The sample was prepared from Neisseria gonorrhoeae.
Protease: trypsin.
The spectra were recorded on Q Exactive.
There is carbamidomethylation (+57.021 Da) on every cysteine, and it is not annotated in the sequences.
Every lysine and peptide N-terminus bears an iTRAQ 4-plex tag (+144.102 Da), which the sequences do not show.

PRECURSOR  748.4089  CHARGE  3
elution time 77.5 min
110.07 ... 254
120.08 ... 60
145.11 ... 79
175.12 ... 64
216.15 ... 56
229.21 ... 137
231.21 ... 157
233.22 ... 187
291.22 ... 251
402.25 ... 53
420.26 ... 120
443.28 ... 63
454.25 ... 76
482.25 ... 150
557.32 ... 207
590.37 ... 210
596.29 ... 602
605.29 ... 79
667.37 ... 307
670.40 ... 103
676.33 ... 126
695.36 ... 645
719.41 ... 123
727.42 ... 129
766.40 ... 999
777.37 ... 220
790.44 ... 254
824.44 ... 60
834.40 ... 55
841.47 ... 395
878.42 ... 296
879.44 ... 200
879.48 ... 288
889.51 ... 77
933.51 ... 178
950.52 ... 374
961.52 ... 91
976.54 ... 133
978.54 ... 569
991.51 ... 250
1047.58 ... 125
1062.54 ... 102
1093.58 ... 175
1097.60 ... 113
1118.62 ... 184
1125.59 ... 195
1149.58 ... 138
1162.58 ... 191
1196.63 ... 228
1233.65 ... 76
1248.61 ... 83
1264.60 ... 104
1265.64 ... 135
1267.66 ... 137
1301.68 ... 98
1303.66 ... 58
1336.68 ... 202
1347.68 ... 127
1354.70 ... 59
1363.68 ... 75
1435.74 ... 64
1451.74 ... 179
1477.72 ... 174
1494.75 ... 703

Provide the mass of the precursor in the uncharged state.
The calculation (m/z − 1.00728) × 3 returns 2242.205 Da.

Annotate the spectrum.
immonium H	110.07
immonium F	120.08
cleaved tag	145.11
b1	216.15
y1	291.22
y2-H2O	402.25
y2	420.26
b3	443.28
b4	557.32
y4	590.37
b5	670.40
y5	719.41
b6	727.42
y6	790.44
b7-NH3	824.44
b7	841.47
y7	889.51
y8	976.54
y9	1047.58
a9	1097.60
y10	1118.62
b9	1125.59
b10	1196.63
b11	1267.66
b12-H2O	1336.68
b12	1354.70

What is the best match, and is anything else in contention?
{"ALNNLGNHFAASVAEGLEK": "99%"}
Likely co-fragmented peptide: EAHNVALVDSAITTAEETAR/3 at m/z 748.05, with y1 175.12, b3 482.25, b4 596.29, y5 605.29, y6 676.33, b5 695.36, b6 766.40, y7 777.37, y8 878.42, b7 879.48, b8 978.54, y9 991.51, y10 1062.54, b9 1093.58, y11 1149.58, y12 1264.60, y13 1363.68